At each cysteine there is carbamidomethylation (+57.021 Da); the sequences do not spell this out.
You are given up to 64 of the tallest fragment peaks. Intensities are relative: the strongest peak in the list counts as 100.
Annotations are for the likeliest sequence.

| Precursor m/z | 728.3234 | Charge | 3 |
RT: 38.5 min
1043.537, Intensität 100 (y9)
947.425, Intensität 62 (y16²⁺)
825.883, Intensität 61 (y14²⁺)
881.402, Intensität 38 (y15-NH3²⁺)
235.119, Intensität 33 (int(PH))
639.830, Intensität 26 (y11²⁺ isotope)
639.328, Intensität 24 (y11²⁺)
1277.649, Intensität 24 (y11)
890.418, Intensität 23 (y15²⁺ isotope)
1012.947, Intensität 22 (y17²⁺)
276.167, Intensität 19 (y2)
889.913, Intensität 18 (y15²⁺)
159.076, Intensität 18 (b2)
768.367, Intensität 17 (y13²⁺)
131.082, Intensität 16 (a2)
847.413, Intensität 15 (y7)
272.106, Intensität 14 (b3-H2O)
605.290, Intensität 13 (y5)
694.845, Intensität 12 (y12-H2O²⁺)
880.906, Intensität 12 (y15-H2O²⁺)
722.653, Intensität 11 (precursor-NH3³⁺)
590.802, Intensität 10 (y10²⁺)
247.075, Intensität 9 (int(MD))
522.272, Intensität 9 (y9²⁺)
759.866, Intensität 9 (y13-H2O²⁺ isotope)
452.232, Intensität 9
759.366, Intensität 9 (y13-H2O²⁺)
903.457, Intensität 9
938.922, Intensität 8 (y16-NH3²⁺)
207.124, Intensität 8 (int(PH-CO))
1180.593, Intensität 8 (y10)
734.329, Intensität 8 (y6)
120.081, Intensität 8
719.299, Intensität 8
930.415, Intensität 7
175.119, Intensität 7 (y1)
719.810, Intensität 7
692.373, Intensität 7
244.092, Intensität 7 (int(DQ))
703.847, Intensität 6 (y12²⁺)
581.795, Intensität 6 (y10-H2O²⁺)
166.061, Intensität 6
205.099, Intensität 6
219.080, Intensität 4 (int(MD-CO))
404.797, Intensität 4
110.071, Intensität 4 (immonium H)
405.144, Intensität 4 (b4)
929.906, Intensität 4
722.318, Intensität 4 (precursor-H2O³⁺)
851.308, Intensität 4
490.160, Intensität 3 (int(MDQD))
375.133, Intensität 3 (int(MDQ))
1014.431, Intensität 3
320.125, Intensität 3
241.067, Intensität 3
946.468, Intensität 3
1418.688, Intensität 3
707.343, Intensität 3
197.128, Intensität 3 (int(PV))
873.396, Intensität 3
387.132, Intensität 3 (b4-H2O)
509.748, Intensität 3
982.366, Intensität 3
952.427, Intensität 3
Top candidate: GTMDQDEEPHPVLEAEETR (prob. 0.99)
PTMs: none
Mass error: -0.0 ppm
Bonds covered: 14 of 18
Residues whose order the peaks leave open: G1-T2, P11-V12, A15-E17

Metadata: Taxon: Homo sapiens. Method used for fragmentation: HCD.